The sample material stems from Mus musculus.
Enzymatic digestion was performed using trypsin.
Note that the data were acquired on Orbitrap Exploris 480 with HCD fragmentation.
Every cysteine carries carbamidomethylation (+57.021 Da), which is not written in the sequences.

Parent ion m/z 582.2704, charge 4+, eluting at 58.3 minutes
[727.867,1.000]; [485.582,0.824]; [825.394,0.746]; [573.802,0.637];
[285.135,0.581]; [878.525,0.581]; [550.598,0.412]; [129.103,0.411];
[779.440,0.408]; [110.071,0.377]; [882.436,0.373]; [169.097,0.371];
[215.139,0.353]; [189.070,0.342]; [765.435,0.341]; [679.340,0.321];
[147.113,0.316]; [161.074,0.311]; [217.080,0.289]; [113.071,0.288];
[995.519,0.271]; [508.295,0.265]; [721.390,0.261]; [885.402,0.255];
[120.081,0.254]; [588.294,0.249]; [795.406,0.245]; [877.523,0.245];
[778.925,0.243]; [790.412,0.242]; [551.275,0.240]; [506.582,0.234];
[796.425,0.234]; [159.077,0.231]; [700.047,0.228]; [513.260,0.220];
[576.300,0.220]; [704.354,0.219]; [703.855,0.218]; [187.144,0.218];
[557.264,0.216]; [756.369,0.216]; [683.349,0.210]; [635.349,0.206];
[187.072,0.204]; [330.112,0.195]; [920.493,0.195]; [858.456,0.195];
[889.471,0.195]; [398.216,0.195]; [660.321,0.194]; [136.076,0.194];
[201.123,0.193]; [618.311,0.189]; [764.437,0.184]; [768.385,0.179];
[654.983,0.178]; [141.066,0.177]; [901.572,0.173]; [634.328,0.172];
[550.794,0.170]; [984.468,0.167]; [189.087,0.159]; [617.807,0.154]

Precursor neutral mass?
Subtract 1.00728 from the m/z and multiply the result by 4: 2325.052 Da.

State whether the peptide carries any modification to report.
No, none.

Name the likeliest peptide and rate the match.
ESMDTIDQATHLVEQAHNMR
Probability correct: 0.99

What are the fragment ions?
mz,ion
110.071,imm(H)
189.087,a2
217.080,b2
330.112,b3-H2O
550.598,y14+++
557.264,y4
588.294,y15+++
617.807,y10++
618.311,y10++ M+1
660.321,y17+++
703.855,y12++
704.354,y12++ M+1
756.369,y6
825.394,y14++
885.402,y7
984.468,y8

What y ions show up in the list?
y4, y6, y7, y8, y10, y12, y14, y15 and y17.

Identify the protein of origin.
Laminin subunit alpha-4 (Lama4, P97927), residues 366 to 385.

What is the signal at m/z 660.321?
Ion: y17+++. m/z: 660.321. Corresponds to the last 17 residues (DTIDQATHLVEQAHNMR), charge 3+.